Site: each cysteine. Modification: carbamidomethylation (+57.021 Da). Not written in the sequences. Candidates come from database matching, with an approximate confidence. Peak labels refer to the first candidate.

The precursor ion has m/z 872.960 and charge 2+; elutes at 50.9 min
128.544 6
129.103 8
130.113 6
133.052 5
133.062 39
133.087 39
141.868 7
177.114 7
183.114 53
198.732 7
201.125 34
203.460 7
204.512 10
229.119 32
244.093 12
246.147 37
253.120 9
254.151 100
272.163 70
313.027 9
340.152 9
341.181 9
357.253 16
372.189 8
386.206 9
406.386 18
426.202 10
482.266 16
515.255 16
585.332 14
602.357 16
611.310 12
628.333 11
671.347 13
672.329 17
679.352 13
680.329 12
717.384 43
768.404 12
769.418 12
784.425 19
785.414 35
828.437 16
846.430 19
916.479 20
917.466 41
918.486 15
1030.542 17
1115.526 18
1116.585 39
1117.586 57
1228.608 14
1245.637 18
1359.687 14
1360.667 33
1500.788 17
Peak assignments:
  133.062 y1 +N
  246.147 y2 +L
  602.357 y5 +KLD
  717.384 y6 +D
  846.430 y7 +Q[Deamidated]
  917.466 y8 +A
  1030.542 y9 +L
  1117.586 y10 +S
  1360.667 y12 +NE
  201.125 b2 +LS
  272.163 b3 +A
  628.333 b6 +LNE
  229.119 y2-NH3
  585.332 y5-NH3
  1228.608 y11-H2O
  672.329 y12-NH3²⁺
  183.114 b2-H2O
  254.151 b3-H2O
  482.266 b5-NH3
  611.310 b6-NH3
  244.093 int NE
  386.206 int SALN
Rank 1: LSALNESLAQ[Deamidated]DKLDLN
Est. probability: 99%
PTMs: deamidation on Q10
Share of listed intensity explained: 59%
Order not fixed by the main ion series: L1-S2, N5-E6, K12-D14

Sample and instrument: The biological source of the sample is Homo sapiens. How were the ions fragmented? By HCD.